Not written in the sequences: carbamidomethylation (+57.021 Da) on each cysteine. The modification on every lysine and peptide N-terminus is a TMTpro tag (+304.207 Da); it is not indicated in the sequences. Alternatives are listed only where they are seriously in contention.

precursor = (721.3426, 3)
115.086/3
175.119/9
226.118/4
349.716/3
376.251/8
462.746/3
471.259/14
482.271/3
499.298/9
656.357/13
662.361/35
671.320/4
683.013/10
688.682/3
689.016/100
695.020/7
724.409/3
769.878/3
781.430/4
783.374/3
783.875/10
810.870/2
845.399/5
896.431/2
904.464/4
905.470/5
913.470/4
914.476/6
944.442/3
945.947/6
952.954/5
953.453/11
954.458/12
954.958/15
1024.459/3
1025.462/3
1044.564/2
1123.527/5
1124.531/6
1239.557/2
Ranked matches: {"APS[Phospho]RQDVY[Phospho]GPQPQVR": "99%"}
Modified residues: phosphorylation on S3 and phosphorylation on Y8
Calculated monoisotopic mass: 2161.0043 Da
Error: +0.8 ppm
Share of listed intensity explained: 22%
Cleavages seen: 7 of 14
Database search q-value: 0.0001
Source protein: Catenin delta-1 (CTNND1, O60716)
Protein positions: 250-264
Species: Homo sapiens
Neutral mass: 2161.006 Da
Residues the ladder does not order: P2-D6, P10-Q11, P12-V14
Fragment matches:
* 175.119 = y1
* 349.716 = b4-98^2
* 376.251 = b1
* 471.259 = b6-98^2
* 482.271 = y4-17
* 499.298 = y4
* 688.682 = prec-98^3
* 724.409 = y6
* 781.430 = y7
* 783.374 = b11-98^2
* 1024.459 = y8
* 1025.462 = y8 iso1
* 1123.527 = y9
* 1124.531 = y9 iso1

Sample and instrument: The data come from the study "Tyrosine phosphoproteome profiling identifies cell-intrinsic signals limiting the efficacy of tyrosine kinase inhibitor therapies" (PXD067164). The sample was taken from Homo sapiens. The sample: material: cultured cancer cells; medium: RPMI-1640 with 10% FBS; extract: phosphotyrosine peptide immunoprecipitation then Fe-NTA enrichment. For digestion, trypsin was used. The instrument was Orbitrap Exploris 480, and the fragmentation method was HCD.